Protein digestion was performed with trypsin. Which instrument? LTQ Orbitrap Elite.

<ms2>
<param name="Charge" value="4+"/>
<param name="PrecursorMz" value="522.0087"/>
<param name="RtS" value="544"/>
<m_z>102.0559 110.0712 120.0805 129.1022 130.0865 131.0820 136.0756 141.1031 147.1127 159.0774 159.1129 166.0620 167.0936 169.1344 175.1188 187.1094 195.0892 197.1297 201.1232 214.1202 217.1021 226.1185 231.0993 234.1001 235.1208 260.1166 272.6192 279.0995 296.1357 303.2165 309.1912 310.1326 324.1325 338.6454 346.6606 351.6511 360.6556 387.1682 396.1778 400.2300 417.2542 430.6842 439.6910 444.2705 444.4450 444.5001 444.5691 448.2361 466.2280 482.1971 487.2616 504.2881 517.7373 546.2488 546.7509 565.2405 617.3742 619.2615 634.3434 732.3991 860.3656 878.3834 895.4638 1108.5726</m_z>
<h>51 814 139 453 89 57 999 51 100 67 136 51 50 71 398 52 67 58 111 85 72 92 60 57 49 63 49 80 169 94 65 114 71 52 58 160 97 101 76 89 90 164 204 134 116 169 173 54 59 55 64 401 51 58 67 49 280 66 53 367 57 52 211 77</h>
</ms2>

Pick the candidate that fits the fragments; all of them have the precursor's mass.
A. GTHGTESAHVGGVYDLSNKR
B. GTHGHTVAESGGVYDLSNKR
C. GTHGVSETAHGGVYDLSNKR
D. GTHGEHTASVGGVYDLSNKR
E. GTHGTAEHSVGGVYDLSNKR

Best fit: D
Matching b and y ions: 16 for A, 14 for B, 14 for C, 21 for D and 17 for E.

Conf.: confident
Matched peaks:
* 136.0756 = imm(Y)
* 110.0712 = imm(H)
* 504.2881 = y4
* 175.1188 = y1
* 732.3991 = y6
* 617.3742 = y5
* 895.4638 = y7
* 439.6910 = b9^2
* 296.1357 = b3
* 430.6842 = b9-18^2
* 351.6511 = b7-18^2
* 159.1129 = int. SV-28
* 310.1326 = b6^2
* 201.1232 = int. LS
* 387.1682 = b8-18^2
* 360.6556 = b7^2
* 303.2165 = y2
* 417.2542 = y3
* 400.2300 = y3-17
* 214.1202 = int. VGG
* 279.0995 = int. YD
* 1108.5726 = y10
* 396.1778 = b8^2
* 324.1325 = int. HGE
* 195.0892 = int. HG
* 546.7509 = b12^2 isotope
* 159.0774 = b2
* 619.2615 = b6
* 309.1912 = y5^2
* 487.2616 = y4-17
* 546.2488 = b12^2
* 860.3656 = b9-18
* 131.0820 = a2
* 482.1971 = b5
* 448.2361 = y7^2
* 187.1094 = int. SV
* 878.3834 = b9
* 517.7373 = b11^2
* 102.0559 = imm(E)
* 167.0936 = int. HG-28